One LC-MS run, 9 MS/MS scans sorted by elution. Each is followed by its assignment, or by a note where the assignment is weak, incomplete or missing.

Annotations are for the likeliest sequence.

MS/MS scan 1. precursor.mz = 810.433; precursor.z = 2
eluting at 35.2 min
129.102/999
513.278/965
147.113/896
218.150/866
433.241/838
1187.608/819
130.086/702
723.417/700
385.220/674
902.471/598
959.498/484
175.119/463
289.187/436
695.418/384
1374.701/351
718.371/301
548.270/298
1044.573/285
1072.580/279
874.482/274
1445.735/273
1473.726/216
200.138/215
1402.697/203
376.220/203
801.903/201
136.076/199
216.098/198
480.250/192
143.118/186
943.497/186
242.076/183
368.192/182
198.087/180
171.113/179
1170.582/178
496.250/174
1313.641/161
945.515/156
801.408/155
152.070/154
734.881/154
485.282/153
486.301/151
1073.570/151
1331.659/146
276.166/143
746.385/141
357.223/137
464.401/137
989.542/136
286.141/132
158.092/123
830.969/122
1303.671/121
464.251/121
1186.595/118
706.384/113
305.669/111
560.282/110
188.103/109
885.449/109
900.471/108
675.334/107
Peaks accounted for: none
What it could be: no peptide assigned
Observed mass: 1618.851 Da

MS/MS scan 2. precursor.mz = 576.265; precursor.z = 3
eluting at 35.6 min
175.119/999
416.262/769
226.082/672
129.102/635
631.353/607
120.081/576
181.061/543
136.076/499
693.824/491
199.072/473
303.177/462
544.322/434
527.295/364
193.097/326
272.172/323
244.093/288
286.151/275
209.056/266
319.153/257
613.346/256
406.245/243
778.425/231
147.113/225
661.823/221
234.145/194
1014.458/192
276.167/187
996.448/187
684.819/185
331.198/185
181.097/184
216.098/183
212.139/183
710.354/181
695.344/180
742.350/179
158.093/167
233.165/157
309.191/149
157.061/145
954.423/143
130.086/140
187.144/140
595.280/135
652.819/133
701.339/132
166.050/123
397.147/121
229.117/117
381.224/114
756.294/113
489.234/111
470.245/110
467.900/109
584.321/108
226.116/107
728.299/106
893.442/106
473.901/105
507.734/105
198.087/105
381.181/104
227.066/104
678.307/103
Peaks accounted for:
immonium F 120.081
y1-NH3 158.093
y1 175.119
a2 216.098
b2-H2O 226.082
b2-NH3 227.066
b2 244.093
y2-NH3 286.151
y2 303.177
y3 416.262
PPM[Oxidation]K internal 470.245
y8^2 507.734
y4-NH3 527.295
y4 544.322
y5-H2O 613.346
y5 631.353
y11-CH4SO^2 661.823
y11-H2O^2 684.819
y11^2 693.824
y12-CH4SO^2 710.354
y12^2 742.350
PM[Oxidation]KPD[Cation:Al]F internal 756.294
y6 778.425
y8-H2O 996.448
y8 1014.458
What it could be:
- ENPPM[Oxidation]KPDFSQLQR with an aluminium ion in place of three protons (+23.958 Da); the site is not settled, 75%
- ENPP[Oxidation]MKPDFSQLQR + an aluminium ion in place of three protons (+23.958 Da) (site open), 15%
The site of the modification is ambiguous.
Observed mass: 1725.773 Da

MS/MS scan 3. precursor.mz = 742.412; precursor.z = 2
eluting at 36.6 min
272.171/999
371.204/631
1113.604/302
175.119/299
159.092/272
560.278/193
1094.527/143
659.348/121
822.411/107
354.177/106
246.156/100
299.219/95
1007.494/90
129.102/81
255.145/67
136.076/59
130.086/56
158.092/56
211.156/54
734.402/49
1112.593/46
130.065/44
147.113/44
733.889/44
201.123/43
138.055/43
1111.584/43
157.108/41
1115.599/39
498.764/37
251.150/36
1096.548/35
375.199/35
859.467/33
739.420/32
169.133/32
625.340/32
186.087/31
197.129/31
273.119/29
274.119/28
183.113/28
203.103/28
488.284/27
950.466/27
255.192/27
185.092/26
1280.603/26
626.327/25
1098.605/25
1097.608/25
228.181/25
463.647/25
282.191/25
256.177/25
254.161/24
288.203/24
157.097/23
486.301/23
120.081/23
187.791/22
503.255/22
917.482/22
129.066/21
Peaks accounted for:
immonium Y 136.076
y1-H2O 157.108
y1-NH3 158.092
y1 175.119
a2 228.181
b2 256.177
b3-NH3 354.177
b3 371.204
y3 375.199
y4 488.284
b8^2 498.764
y5 625.340
P[Oxidation]VYIH internal 626.327
parent-NH3^2 733.889
b7 859.467
y9 1113.604
What it could be:
- RVDP[Oxidation]VYIHLAER, 30%
Observed mass: 1482.809 Da

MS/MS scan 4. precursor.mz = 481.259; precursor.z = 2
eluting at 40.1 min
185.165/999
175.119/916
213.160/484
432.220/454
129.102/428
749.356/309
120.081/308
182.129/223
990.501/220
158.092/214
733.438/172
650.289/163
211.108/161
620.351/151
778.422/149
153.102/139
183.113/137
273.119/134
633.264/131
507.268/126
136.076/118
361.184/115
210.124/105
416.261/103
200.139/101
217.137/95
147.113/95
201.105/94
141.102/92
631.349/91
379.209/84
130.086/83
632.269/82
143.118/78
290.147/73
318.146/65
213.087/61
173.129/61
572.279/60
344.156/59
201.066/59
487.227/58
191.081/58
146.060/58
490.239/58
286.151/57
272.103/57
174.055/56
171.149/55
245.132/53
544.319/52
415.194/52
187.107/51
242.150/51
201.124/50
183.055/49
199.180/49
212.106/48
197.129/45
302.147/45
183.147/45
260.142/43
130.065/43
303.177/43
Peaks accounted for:
y1-NH3 158.092
y1 175.119
a2 185.165
b2 213.160
y2-NH3 273.119
y2 290.147
VW[Dioxidation] internal 318.146
y3-NH3 344.156
y3 361.184
y4-NH3 415.194
y4 432.220
y5-NH3 633.264
y5 650.289
y6 749.356
What it could be:
- LVVW[Dioxidation]AADR, 90%
Observed mass: 960.503 Da

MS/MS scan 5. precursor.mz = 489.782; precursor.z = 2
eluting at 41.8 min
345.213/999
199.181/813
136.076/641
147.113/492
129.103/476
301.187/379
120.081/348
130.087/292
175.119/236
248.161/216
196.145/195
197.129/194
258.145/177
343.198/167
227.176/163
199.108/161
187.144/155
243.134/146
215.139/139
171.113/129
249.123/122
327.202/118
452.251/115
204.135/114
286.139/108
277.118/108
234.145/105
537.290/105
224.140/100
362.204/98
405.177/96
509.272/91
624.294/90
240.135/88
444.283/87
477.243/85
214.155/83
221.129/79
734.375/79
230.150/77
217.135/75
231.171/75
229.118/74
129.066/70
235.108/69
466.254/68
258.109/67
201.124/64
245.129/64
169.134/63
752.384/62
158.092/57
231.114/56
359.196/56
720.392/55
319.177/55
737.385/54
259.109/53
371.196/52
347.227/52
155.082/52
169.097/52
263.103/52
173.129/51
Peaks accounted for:
immonium F 120.081
y1-H2O 129.103
y1-NH3 130.087
y1 147.113
a2 199.181
b2 227.176
y2 234.145
y3 347.227
y6-H2O 734.375
y6 752.384
What it could be:
- IIQ[Deamidated]EFLSK, 95%
Observed mass: 977.549 Da

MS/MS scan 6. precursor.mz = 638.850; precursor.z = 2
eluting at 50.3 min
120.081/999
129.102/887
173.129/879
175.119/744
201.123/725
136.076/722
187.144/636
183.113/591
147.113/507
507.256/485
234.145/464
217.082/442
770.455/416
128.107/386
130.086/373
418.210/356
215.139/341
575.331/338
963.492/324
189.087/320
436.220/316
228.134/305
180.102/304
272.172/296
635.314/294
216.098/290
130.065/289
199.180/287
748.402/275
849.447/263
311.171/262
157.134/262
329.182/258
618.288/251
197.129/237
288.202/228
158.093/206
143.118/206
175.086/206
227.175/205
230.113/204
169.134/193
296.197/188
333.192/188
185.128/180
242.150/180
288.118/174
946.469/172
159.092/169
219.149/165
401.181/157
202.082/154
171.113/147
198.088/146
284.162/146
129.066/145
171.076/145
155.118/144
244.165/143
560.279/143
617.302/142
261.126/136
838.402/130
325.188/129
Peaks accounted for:
y1-H2O 129.102
y1-NH3 130.086
y1 147.113
immonium W 159.092
a2 173.129
b2-H2O 183.113
b2 201.123
y2 234.145
b3-H2O 296.197
TLN-H2O internal 311.171
TLN internal 329.182
y3-H2O 418.210
y3 436.220
y4 507.256
y5-H2O 617.302
y5-NH3 618.288
y5 635.314
y6 748.402
y7 849.447
y8-NH3 946.469
y8 963.492
What it could be:
- VTLNTLQAW[Oxidation]SK, 90%
Observed mass: 1275.685 Da

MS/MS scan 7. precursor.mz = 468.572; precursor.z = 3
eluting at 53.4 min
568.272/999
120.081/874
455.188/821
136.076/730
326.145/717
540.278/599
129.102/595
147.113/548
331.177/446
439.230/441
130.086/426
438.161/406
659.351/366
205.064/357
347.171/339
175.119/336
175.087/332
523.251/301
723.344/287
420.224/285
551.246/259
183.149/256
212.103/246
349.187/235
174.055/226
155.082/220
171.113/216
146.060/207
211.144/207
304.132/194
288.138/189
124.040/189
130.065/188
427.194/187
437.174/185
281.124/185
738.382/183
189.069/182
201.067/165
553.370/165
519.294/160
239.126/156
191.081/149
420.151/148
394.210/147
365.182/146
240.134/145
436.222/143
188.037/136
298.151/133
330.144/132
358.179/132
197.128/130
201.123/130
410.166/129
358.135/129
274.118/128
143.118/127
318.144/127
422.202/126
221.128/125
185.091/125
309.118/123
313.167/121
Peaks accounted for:
y1-H2O 129.102
y1-NH3 130.086
y1 147.113
a2 183.149
b2 211.144
PGG internal 212.103
GM[Oxidation]V internal 304.132
PGGN internal 326.145
y2-H2O 331.177
y2 349.187
GGNE internal 358.135
y3 420.224
b5-NH3 422.202
b5 439.230
PGGNE internal 455.188
y4 519.294
a6 540.278
b6-NH3 551.246
b6 568.272
y6-CH4SO 659.351
y6 723.344
b8 738.382
What it could be:
- LPGGNEIGM[Oxidation]VAW[Oxidation]K, 90%
Observed mass: 1402.694 Da

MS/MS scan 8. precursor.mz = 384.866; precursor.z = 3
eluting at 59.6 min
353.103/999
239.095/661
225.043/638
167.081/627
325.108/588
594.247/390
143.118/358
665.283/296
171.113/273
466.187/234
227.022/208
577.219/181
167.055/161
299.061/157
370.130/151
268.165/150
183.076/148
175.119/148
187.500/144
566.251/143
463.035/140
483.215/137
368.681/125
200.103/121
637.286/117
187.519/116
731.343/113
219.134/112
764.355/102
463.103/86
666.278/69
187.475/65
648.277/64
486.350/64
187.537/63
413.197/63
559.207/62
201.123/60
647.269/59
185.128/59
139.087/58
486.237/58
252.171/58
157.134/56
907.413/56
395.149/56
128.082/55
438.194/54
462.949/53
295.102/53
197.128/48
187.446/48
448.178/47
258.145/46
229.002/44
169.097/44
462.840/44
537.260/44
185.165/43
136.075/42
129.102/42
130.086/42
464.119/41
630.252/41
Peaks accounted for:
b2-NH3 183.076
b2 200.103
y2-H2O 201.123
y2 219.134
y3-H2O 258.145
a3 325.108
b3 353.103
QE[Cation:Al]L internal 395.149
a4 438.194
b4-H2O 448.178
b4 466.187
a5 566.251
b5-NH3 577.219
b5 594.247
a6 637.286
b6-H2O 647.269
b6 665.283
b7 764.355
What it could be:
- AQELQAVLGLS, carrying an aluminium ion in place of three protons (+23.958 Da) at an undetermined site, 90%
Observed mass: 1151.576 Da

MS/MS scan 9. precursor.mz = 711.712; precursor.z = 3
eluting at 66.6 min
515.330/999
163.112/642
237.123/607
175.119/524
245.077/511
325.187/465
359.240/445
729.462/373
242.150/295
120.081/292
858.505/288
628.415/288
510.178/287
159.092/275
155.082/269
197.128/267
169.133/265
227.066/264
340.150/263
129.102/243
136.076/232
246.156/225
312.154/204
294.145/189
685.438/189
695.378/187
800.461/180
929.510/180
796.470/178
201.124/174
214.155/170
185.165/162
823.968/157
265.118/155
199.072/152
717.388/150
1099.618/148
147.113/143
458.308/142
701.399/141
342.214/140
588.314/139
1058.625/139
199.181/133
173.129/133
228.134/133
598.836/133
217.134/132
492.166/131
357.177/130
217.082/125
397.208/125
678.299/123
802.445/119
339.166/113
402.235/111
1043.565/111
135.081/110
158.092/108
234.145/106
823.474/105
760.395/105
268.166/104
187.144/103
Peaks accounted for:
y1-NH3 158.092
y1 175.119
y2 246.156
QPV internal 325.187
y3-NH3 342.214
DLQ internal 357.177
y3 359.240
y4 458.308
b4-H2O 492.166
b4 510.178
y5 515.330
y6 628.415
y7 729.462
y8 858.505
y10 1058.625
What it could be:
- EDLQPVQIQSLETLGVLAR with an aluminium ion in place of three protons (+23.958 Da); the site is not settled, 90%
Observed mass: 2132.114 Da

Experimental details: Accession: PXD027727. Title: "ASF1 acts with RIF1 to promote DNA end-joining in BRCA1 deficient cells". Organism(s): Homo sapiens. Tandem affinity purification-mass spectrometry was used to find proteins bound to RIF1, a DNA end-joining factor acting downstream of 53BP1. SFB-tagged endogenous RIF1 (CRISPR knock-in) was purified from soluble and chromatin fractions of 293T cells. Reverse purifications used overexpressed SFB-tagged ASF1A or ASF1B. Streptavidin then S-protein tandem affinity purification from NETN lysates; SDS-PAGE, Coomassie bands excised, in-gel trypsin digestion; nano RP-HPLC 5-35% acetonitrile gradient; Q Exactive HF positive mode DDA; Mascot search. Recorded for this sample: strain: HEK293T; material: cells; genotype: overexpression of SFB-tagged ASF1B; treatment: bait: SFB-ASF1B; extract: tandem affinity purification. enzyme=trypsin. Instrument = Q Exactive HF; fragmentation = HCD.